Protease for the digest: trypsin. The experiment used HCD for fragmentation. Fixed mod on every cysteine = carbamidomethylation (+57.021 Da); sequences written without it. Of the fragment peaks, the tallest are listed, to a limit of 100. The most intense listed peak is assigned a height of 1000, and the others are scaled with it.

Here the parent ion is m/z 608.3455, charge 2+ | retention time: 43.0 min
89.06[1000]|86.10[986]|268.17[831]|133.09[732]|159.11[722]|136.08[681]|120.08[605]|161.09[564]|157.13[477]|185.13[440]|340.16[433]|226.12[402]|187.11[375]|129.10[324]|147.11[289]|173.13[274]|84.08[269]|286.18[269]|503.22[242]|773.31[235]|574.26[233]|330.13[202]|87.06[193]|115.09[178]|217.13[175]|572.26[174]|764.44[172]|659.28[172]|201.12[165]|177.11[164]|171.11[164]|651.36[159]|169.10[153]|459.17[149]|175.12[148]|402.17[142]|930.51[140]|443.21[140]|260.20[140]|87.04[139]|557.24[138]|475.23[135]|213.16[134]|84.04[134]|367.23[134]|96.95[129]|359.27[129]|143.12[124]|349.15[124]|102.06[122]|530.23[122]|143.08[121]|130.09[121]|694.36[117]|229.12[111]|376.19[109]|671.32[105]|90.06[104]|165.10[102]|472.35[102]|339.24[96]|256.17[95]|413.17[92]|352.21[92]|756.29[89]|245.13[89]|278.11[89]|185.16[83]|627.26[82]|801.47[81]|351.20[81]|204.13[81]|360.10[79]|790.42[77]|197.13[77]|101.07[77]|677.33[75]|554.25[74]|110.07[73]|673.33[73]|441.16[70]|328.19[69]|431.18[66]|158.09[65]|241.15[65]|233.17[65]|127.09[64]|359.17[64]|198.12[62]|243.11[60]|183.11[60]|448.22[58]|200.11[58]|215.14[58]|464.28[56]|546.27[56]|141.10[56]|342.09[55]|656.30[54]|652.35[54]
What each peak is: y1 = 147.11, y2 = 260.20, y3 = 359.27, y4 = 472.35, y7 = 801.47, y8 = 930.51, b2 = 187.11, b3 = 286.18, y1-18 = 129.10, y1-17 = 130.09, b2-18 = 169.10, b3-18 = 268.17, b6-18 = 627.26, a2 = 159.11, internal DVL = 328.19, internal DDV = 330.13, internal EDD-18 = 342.09, internal EDD = 360.10, internal SVED = 431.18, internal DDVL = 443.21, internal VEDD = 459.17, E-18 immonium = 84.04, K-17 immonium = 84.08, L/I immonium = 86.10, E immonium = 102.06
Proposed peptide: VSVEDDVLVIK 99%
Calculated monoisotopic mass: 1214.6758 Da
Error: +0.5 ppm
Explained intensity: 32%
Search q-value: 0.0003
Observed mass: 1214.676 Da
Order not fixed by the main ion series: V1-S2, D5-V7